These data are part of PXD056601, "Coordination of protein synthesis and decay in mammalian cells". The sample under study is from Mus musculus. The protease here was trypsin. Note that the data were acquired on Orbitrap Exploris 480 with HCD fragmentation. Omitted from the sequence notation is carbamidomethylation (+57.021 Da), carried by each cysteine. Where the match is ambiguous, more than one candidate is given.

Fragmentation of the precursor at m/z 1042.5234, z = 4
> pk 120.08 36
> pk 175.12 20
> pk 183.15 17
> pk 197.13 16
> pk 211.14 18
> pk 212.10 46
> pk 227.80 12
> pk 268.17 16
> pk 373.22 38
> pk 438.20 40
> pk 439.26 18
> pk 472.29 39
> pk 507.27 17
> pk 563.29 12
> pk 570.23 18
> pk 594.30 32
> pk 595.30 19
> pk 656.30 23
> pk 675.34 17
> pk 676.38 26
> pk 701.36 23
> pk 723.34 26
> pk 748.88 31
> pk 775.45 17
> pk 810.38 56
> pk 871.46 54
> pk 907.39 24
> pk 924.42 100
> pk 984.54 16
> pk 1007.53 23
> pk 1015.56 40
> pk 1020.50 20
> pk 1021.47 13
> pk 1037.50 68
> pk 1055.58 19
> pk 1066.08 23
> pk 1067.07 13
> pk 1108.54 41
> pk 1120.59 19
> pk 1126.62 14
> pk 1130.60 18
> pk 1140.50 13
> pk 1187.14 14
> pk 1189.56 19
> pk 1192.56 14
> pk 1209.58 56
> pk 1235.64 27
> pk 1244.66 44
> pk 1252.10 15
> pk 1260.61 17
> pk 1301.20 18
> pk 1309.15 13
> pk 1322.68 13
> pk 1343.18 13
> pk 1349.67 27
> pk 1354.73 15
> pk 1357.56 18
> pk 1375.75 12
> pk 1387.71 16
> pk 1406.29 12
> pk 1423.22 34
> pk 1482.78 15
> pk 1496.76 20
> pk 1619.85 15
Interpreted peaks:
- y1 +R, 175.12
- y4 +NFA, 507.27
- y5 +S, 594.30
- y6 +E, 723.34
- y7 +S, 810.38
- y8 +N, 924.42
- y9 +L, 1037.50
- y10 +A, 1108.54
- y11 +T, 1209.58
- y12 +I, 1322.68
- b7, 676.38
- b8 +V, 775.45
- b10 +TM, 1007.53
- b12 +LD, 1235.64
- b13 +N, 1349.67
- b13^2, 675.34
- b14 +F, 1496.76
- b14^2, 748.88
- b23^2, 1252.10
- b26^2 +LSA, 1387.71
- b27^2 +A, 1423.22
- y8-NH3, 907.39
- y11-NH3, 1192.56
- b25-H2O^2, 1343.18
- internal-LP-CO, 183.15
- internal-LP, 211.14
- immonium F, 120.08
Ranked matches: {"AALPSHVVTMLDNFPTN(deam)LHPMSQLSAAITALNSESNFAR": "35%", "AALPSHVVTMLDNFPTNLHPMSQLSAAITALNSESNFAR picked at isotope +1": "25%", "AALPSHVVTMLDNFPTNLHPMSQ(deam)LSAAITALNSESNFAR": "20%"}
Organism: Mus musculus